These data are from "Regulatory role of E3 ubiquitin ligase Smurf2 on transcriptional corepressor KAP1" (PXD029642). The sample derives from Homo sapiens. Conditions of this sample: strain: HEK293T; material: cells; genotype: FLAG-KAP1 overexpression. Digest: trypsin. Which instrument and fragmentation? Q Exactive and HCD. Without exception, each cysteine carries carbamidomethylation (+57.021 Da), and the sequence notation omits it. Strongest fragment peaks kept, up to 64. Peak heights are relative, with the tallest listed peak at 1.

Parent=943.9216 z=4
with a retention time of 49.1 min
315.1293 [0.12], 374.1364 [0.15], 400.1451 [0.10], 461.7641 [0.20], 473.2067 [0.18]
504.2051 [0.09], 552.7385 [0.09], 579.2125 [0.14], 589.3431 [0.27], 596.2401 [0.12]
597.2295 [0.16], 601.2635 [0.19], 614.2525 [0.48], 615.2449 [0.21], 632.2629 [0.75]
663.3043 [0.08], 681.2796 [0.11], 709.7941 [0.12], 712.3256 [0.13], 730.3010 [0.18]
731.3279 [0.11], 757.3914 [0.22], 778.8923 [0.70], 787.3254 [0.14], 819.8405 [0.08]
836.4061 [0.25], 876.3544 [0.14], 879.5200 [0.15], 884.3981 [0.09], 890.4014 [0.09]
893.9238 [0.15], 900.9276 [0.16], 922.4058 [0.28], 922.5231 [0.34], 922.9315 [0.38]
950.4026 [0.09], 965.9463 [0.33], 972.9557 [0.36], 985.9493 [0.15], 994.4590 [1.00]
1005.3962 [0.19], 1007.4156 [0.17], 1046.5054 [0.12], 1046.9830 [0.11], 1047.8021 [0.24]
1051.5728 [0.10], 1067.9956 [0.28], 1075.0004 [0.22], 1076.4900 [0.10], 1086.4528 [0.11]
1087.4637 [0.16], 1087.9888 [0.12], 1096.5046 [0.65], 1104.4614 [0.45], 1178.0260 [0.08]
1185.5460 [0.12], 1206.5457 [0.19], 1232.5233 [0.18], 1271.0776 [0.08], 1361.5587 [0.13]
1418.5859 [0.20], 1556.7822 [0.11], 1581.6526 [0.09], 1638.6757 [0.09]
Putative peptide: QGSGSSQPM[Oxidation]EVQEGYGFGSGDDPYSSAEPHVSGVK[Carbamyl]R - 0.75; alternatively QGSGSSQP[Oxidation]MEVQEGYGFGSGDDPYSSAEPHVSGVK[Carbamyl]R - 0.05
Measured neutral mass: 3771.657 Da
Ion assignments (first sequence): y19²⁺ = 994.4590, b7 = 632.2629, y14²⁺ = 778.8923, y21²⁺ = 1096.5046, b7-H2O = 614.2525, b11 = 1104.4614, y8 = 922.5231, y18²⁺ = 965.9463, y20²⁺ = 1067.9956, y5 = 589.3431, y15²⁺ = 836.4061, y29³⁺ = 1047.8021, b7-NH3 = 615.2449, y8²⁺ = 461.7641, b14 = 1418.5859, int PM[Oxidation]EVQ = 601.2635, b10 = 1005.3962, y23²⁺ = 1206.5457, int PM[Oxidation]EV = 473.2067, b12 = 1232.5233, y19-NH3²⁺ = 985.9493, int PM[Oxidation]E = 374.1364, y16²⁺ = 893.9238, b9 = 876.3544, y20³⁺ = 712.3256, b13 = 1361.5587, y21-NH3²⁺ = 1087.9888, int QEG = 315.1293, b11-H2O = 1086.4528, y14 = 1556.7822, y9 = 1051.5728, b5-NH3 = 400.1451, b15 = 1581.6526, b6 = 504.2051, y25³⁺ = 890.4014, b16 = 1638.6757, y19³⁺ = 663.3043, y24²⁺ = 1271.0776, y22²⁺ = 1178.0260